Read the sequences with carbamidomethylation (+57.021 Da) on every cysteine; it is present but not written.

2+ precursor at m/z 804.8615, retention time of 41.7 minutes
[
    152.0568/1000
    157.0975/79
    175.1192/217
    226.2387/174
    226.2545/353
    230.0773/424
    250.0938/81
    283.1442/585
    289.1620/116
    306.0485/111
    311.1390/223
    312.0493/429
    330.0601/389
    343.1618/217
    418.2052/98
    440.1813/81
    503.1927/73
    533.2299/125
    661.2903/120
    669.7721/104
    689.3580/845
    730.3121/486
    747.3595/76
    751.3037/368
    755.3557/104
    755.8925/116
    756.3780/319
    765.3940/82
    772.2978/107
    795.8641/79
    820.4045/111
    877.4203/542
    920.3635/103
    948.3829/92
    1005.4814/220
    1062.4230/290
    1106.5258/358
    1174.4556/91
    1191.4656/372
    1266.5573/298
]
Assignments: 175.1192 y1+ +R | 689.3580 y7+ | 820.4045 y8+ +M | 877.4203 y9+ +G | 1005.4814 y10+ +Q | 1106.5258 y11+ +T | 1266.5573 y12+ +C | 230.0773 b2+ +DN | 343.1618 b3+ +I | 503.1927 b4+ +C | 920.3635 b8+ | 772.2978 b7-NH3+
Matches:
1. DNICTQGMPSTAASR | 0.99
Chemical formula: C62H105N21O25S2
Backbone bonds with an ion: 8 of 14
From protein: Glutamyl-tRNA(Gln) amidotransferase subunit A, chloroplastic/mitochondrial (GATA, Q9LI77)
Protein's organism: Arabidopsis thaliana
Order taken from the database: D1-N2, P9-S14

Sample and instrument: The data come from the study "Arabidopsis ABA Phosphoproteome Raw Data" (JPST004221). Sample: Arabidopsis thaliana. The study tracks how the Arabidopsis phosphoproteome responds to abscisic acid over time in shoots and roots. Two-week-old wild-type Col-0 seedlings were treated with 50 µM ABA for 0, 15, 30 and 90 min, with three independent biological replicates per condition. Sample details: strain: Col-0; genotype: wild type; material: shoot; treatment: abscisic acid (ABA); dose: 50 µM; time: 90 min; extract: phosphopeptide enrichment (HAMMOC). Digestion was done with trypsin. Data were collected with HCD fragmentation on Q Exactive.